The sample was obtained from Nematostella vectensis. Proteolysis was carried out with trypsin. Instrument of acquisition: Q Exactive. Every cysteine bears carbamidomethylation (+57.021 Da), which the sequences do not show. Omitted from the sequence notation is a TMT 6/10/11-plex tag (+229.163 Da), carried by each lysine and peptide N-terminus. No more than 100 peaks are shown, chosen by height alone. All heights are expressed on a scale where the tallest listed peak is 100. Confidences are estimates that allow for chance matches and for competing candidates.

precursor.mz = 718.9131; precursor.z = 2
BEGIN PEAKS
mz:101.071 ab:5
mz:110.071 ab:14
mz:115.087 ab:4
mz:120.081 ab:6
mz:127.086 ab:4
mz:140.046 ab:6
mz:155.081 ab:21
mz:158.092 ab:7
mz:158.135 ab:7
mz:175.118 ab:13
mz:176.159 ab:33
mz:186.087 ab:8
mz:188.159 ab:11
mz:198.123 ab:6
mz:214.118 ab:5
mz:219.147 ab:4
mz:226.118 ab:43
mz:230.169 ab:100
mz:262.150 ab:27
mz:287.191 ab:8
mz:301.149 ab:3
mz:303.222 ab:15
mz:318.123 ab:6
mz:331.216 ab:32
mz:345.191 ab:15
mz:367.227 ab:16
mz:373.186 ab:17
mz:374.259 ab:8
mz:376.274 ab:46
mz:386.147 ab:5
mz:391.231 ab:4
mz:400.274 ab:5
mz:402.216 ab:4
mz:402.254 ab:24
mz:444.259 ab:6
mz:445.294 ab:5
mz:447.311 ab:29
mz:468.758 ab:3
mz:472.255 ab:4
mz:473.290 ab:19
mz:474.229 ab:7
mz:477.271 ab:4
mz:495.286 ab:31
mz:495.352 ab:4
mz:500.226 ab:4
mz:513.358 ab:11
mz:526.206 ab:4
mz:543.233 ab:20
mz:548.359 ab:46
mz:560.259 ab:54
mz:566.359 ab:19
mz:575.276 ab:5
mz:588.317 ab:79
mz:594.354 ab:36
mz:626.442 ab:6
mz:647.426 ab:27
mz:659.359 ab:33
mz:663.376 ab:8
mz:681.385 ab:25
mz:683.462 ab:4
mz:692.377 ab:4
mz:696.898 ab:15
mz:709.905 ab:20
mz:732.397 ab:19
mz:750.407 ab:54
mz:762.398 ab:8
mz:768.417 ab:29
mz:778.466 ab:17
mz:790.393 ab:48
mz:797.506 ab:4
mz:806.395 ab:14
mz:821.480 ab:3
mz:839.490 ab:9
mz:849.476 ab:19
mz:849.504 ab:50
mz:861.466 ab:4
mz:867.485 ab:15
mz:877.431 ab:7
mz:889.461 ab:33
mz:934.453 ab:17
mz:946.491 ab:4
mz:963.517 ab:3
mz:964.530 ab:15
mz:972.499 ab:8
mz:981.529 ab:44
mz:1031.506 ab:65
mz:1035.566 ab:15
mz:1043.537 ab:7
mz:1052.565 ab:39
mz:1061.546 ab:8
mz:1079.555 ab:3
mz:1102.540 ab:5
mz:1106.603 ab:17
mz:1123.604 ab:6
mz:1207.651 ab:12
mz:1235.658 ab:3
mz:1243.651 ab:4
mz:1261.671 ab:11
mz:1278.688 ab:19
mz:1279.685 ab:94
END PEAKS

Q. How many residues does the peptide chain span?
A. The peptide is 10 residues long.

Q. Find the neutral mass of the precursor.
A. With 1.00728 as the proton mass, (m/z − 1.00728) × 2 = 1435.812 Da.

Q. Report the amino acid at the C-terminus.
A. K, that is, lysine.

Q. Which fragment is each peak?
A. y1 +K = 376.27 | y2 +A = 447.31 | y3 +T = 548.36 | y4 +V = 647.43 | y5 +M = 778.47 | y6 +A = 849.50 | y7 +D = 964.53 | y8 +A = 1035.57 | y9 +A = 1106.60 | b1 +T = 331.22 | b2 +A = 402.25 | b3 +A = 473.29 | b4 +D = 588.32 | b5 +A = 659.36 | b6 +M = 790.39 | b7 +V = 889.46 | b9 +TA = 1061.55 | b8-H2O = 972.50 | b9-H2O = 1043.54 | a1 = 303.22 | a2 = 374.26 | a3 = 445.29 | a6 = 762.40 | a7 = 861.47 | precursor-H2O^2+ = 709.91 | tag ion = 230.17

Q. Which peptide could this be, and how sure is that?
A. TAADAMVTAK 0.99

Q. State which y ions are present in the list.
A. y1, y2, y3, y4, y5, y6, y7, y8 and y9.

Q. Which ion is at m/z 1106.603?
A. The peak at m/z 1106.603 is the ion y9, which here means the last 9 residues (AADAMVTAK), charge 1+.